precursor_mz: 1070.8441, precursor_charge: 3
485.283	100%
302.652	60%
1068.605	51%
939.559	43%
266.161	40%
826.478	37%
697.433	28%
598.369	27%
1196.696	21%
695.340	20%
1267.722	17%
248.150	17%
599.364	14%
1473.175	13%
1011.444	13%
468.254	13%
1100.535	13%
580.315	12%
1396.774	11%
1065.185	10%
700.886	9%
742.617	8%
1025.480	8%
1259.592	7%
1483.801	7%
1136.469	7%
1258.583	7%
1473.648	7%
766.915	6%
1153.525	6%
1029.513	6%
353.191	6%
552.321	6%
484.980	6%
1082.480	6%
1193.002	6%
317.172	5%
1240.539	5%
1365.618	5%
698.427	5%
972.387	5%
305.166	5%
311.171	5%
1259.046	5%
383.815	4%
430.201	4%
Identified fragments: y4 at 485.283, y5 +I at 598.369, y6 +V at 697.433, y7 +E at 826.478, y8 +L at 939.559, y9 +E at 1068.605, y10 +K at 1196.696, y11 +A at 1267.722, y12 +E at 1396.774, y13 +S at 1483.801, y18^2 at 1029.513, y20^2 +AA at 1100.535, y24^2 at 1258.583, y26^2 +VN[Deamidated] at 1365.618, y28^2 +SQ at 1473.175, b2 +HK at 266.161, b3 +S at 353.191, b5 +QV at 580.315, b6 +N[Deamidated] at 695.340, b10 at 1011.444, b11 +A at 1082.480, b12 +A at 1153.525, b13 +S at 1240.539, b19^2 at 972.387, b22^2 +AKE at 1136.469, b23^2 +L at 1193.002, y4-NH3 at 468.254, b2-H2O at 248.150, a5 at 552.321, parent-NH3^3 at 1065.185, internal PNV at 311.171
Interpretation: HKSQVN[Deamidated]GSGDAASQDDESEAKELEVIPNVR
Certainty: 98%
Elemental formula: C131H212N40O54
Calculated monoisotopic mass: 3209.5073 Da
Precursor mass error: +1.0 ppm
Matched intensity: 79%
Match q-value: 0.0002
Order taken from the database: H1-K2, G7-D10, Q14-E17, P27-R30

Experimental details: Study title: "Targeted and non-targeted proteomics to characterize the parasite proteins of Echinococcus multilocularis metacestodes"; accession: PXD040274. In terms of species, the sample is from Echinococcus multilocularis. Conditions of this sample: material: metacestode vesicle tissue; method: nanoLC C18, Q Exactive, data-dependent label-free. Proteins were digested with trypsin. The spectra were recorded with HCD fragmentation.